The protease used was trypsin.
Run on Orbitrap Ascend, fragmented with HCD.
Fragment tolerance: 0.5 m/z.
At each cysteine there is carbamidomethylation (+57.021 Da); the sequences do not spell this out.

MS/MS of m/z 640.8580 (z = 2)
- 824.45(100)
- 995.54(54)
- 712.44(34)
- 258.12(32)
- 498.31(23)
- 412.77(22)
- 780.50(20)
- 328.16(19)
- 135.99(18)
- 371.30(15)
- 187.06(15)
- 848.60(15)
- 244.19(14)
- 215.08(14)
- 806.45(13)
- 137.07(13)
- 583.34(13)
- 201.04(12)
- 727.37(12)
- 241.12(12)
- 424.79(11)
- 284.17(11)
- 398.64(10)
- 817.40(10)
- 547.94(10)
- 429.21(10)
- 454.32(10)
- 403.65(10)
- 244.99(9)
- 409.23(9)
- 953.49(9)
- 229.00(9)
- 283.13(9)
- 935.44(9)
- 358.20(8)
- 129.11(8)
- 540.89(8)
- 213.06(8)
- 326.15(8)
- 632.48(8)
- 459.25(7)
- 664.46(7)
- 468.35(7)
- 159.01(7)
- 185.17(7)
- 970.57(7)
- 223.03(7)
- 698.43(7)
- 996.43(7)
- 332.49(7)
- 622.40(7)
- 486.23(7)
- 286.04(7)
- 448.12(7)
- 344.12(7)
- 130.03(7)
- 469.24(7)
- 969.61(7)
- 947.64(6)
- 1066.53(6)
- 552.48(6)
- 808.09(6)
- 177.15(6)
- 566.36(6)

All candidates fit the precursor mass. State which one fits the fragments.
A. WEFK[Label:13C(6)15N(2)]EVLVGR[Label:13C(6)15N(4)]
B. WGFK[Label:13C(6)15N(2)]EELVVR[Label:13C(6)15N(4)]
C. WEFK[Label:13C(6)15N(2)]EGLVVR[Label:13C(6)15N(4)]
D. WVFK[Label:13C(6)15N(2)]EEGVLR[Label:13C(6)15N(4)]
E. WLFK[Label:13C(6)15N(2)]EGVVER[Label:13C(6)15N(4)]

Option D: WVFK[Label:13C(6)15N(2)]EEGVLR[Label:13C(6)15N(4)]. In terms of matched b and y ions, the counts are 3 for A, 4 for B, 3 for C, 11 for D and 6 for E.

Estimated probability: 99%
Marked peaks: 995.54 -> y8, 712.44 -> y6, 258.12 -> a2, 498.31 -> y8^2+, 848.60 -> y7, 583.34 -> y5, 424.79 -> y7^2+, 547.94 -> y9^2+, 454.32 -> y4, 185.17 -> y1, 698.43 -> b5, 996.43 -> y8 M+1, 286.04 -> b2, 552.48 -> b4-NH3, 566.36 -> y5-NH3